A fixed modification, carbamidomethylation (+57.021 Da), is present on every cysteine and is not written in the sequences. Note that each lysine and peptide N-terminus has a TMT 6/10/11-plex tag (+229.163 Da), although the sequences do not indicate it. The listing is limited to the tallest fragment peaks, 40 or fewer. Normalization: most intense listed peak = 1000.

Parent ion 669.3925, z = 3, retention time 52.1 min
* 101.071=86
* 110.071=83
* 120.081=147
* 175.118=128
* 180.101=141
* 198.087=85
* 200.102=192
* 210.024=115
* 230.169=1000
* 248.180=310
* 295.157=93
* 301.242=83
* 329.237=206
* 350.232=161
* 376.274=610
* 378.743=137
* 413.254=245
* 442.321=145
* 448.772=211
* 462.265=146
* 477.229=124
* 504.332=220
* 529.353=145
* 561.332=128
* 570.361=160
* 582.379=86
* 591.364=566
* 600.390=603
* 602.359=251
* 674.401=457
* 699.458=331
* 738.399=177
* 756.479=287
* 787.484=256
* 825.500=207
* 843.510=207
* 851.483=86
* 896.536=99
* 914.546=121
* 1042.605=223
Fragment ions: 376.27 y1, 504.33 y2, 591.36 y3, 738.40 y4, 851.48 y5, 329.24 b1, 442.32 b2, 529.35 b3, 600.39 b4, 699.46 b5, 756.48 b6, 843.51 b7, 914.55 b8, 1042.61 b9, 674.40 y4-CH4SO, 787.48 y5-CH4SO, 582.38 b4-H2O, 825.50 b7-H2O, 896.54 b8-H2O, 301.24 a1, 200.10 internal AQ, 101.07 Q immonium, 230.17 whole tag
Likeliest peptide: VLSAVGSAQLLM(ox)SQK
Confidence in the match: 0.99
PTMs: oxidation on M12
Calculated mass: 2005.1647 Da
Backbone bonds with an ion: 14 of 14
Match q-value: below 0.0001
Protein's organism: Mus musculus
Neutral mass: 2005.156 Da
Stretches of unproven order: none

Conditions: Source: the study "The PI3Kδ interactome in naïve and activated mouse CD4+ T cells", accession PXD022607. Taxonomy: Mus musculus. Experimental condition: material: CD4+ T cell blasts; extract: streptavidin affinity purification; mixed: p110δ-AviTag vs control pull-down, unstimulated vs TCR-stimulated. Digest: trypsin. Which instrument and fragmentation? Q Exactive Plus and HCD.